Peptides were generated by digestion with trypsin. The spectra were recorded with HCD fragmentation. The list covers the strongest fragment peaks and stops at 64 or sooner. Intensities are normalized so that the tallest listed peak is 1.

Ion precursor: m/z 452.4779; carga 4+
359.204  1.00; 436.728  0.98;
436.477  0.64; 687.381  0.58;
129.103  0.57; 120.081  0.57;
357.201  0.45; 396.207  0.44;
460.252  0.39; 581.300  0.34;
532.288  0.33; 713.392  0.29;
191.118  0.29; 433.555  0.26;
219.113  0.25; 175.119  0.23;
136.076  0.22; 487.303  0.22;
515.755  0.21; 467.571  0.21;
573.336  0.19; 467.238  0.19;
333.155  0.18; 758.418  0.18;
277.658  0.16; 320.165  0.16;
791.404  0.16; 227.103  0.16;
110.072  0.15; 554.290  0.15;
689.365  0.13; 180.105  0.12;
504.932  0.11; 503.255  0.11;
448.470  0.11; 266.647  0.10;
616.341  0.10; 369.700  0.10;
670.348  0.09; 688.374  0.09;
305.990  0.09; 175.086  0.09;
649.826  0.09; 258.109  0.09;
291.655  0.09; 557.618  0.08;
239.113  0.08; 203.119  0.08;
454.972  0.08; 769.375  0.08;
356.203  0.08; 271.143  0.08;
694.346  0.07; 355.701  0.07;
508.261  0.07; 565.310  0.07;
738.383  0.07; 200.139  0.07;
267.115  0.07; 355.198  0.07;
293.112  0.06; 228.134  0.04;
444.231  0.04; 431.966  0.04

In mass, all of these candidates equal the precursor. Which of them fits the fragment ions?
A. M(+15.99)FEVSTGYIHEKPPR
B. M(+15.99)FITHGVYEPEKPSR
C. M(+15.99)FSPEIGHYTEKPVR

M(+15.99)FITHGVYEPEKPSR, labeled B. Matched b and y ions: 2 for A, 13 for B and 2 for C.

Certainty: near certain, 99%
Matched peaks: 175.12 is y1, 359.20 is y3, 180.11 is y3^2+, 487.30 is y4, 616.34 is y5, 713.39 is y6, 357.20 is y6^2+, 503.26 is y8^2+, 581.30 is y10^2+, 649.83 is y11^2+, 433.56 is y11^3+, 467.24 is y12^3+, 504.93 is y13^3+, 267.12 is a2, 436.48 is p-CH4SO^4+, 355.20 is internal PEK, 110.07 is immonium H, 120.08 is immonium F, 136.08 is immonium Y, 436.73 is p-CH4SO^4+ isotope, 467.57 is y12^3+ isotope